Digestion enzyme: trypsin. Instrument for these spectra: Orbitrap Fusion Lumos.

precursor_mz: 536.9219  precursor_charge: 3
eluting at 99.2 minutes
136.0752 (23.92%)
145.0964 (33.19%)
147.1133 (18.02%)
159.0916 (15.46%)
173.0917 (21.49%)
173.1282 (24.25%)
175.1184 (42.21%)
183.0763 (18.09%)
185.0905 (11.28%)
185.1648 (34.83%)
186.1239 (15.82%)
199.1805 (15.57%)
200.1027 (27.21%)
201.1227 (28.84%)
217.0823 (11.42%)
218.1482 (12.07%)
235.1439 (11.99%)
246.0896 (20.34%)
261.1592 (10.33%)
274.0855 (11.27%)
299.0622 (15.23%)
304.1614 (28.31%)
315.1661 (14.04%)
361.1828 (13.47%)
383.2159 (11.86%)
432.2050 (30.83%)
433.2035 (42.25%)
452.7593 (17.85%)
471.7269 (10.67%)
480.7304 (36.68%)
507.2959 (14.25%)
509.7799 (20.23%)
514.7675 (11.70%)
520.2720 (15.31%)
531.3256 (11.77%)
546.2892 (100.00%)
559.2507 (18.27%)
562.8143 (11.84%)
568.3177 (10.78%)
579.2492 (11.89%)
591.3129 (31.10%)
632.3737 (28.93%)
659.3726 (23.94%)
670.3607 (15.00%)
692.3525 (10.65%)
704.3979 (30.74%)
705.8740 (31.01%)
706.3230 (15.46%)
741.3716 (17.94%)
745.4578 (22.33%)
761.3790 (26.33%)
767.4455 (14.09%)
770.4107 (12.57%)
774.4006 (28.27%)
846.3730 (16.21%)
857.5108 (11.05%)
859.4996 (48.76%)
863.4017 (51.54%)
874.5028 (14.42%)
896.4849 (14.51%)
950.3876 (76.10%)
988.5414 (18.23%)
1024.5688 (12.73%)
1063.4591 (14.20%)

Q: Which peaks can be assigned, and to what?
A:
* 546.2892 = y4+
* 950.3876 = b7+
* 433.2035 = y3+
* 175.1184 = y1+
* 304.1614 = y2+
* 774.4006 = y6+
* 659.3726 = y5+
* 559.2507 = b4+
* 159.0916 = Imm-W
* 706.3230 = b5+

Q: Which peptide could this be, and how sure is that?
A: KWDEFEDILEER
Probability correct: 99%

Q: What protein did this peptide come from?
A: Dihydroxyacetone phosphate acyltransferase (GNPAT, O15228), residues 31 to 42.

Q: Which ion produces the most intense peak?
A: Peak at m/z 546.2892, assigned y4+: the last 4 residues (LEER), charge 1+.